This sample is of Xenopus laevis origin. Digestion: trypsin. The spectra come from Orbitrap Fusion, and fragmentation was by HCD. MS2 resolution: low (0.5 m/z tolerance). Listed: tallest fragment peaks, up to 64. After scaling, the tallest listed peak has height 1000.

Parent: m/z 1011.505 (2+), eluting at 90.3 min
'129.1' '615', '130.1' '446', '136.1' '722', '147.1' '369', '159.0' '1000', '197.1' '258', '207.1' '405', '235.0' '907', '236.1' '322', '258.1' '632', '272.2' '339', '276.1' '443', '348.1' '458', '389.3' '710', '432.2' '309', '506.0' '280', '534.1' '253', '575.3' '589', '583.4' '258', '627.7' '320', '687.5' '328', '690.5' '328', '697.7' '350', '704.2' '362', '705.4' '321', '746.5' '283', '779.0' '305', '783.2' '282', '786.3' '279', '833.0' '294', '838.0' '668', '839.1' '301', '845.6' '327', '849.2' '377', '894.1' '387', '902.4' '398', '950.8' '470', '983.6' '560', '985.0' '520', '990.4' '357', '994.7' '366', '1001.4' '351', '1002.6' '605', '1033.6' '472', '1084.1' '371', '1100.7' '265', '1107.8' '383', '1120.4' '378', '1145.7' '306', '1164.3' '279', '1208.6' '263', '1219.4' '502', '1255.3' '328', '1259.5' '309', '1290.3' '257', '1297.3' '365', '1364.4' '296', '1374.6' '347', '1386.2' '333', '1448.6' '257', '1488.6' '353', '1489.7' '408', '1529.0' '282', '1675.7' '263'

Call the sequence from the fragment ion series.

For the precursor at m/z 1011.505 in charge state 2+, the neutral mass is 2020.995 Da.

Take water plus a proton (19.018) as the start and read the y series from the C-terminus:
y1 147.1: +128.1 = K/Q
y2 276.1: +129.0 = E
y3 389.3: +113.2 = L/I
y4 575.3: +186.0 = W
y5 704.2: +128.9 = E
y7 902.4: +198.2 = possibly P + T, or V + V (order not shown)
y9 1145.7: +243.3 = possibly D + K/Q, or E + N, or G + W, or R + S (order not shown)
y10 1259.5: +113.8 = N
y12 1488.6: +229.1 = possibly D + N, or K/Q + T (order not shown)
From the last y ion to the whole peptide (MH+): 533.4 = residues left unassigned

b series, read from the N-terminus, starting from a proton (1.007):
b? 235.0: +234.0 = residues left unassigned
b? 348.1: +113.1 = L/I
b? 534.1: +186.0 = W
b? 1120.4: +586.3 = residues left unassigned
b? 1219.4: +99.0 = V

From b 1219.4, y 704.2 and the neutral mass: 99.4 = V

Partial sequence: <234.0>LW<229.1>N<243.3>VVEWLE(K/Q). Mass does not tell L from I, so L stands for either.

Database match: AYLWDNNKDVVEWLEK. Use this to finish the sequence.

AY weighs 234.100, for the gap of 234.0.
DN weighs 229.070, for the gap of 229.1.
KD weighs 243.122, for the gap of 243.3.
The peptide's calculated mass is 2020.989 Da.

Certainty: confident
Matched peaks: 159.0 Imm-W, 235.0 b2, 136.1 Imm-Y, 389.3 y3, 838.0 y13²⁺, 129.1 y1-H2O, 1002.6 prec-H2O²⁺, 575.3 y4, 1219.4 b10, 348.1 b3, 276.1 y2, 1489.7 y12 M+1, 207.1 a2, 902.4 y7, 1120.4 b9, 147.1 y1, 704.2 y5, 1488.6 y12, 687.5 y11²⁺, 1259.5 y10, 1145.7 y9, 786.3 y6-NH3, 534.1 b4